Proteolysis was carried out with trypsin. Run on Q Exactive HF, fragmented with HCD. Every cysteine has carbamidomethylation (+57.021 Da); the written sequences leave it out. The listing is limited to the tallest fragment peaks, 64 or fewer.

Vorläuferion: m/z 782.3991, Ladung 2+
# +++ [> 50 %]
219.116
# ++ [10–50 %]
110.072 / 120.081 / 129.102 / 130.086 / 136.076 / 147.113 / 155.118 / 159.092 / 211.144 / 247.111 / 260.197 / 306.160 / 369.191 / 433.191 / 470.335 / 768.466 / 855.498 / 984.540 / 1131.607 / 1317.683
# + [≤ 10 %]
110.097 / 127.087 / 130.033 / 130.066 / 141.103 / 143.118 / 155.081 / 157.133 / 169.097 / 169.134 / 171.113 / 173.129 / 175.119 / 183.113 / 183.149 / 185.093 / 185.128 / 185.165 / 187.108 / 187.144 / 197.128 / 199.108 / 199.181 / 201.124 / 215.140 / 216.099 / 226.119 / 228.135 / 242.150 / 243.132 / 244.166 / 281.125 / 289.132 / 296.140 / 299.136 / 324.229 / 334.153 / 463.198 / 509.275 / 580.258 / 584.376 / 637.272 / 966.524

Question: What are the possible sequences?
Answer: M(ox)VWFESPSNPLLK - 99%

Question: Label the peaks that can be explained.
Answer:
120.081: Imm-F
129.102: y1-H2O
130.086: y1-NH3
147.113: y1
159.092: Imm-W
183.113: b2-CH4SO
183.149: int PL-CO
185.093: int SP
211.144: int PL
219.116: a2
247.111: b2
260.197: y2
281.125: int PSN-H2O
299.136: int PSN
306.160: int WF-CO
324.229: int PLL
334.153: int WF
369.191: b3-CH4SO
433.191: b3
463.198: int WFE
470.335: y4
509.275: int PSNPL
580.258: b4
584.376: y5
768.466: y7
855.498: y8
966.524: y9-H2O
984.540: y9
1131.607: y10
1317.683: y11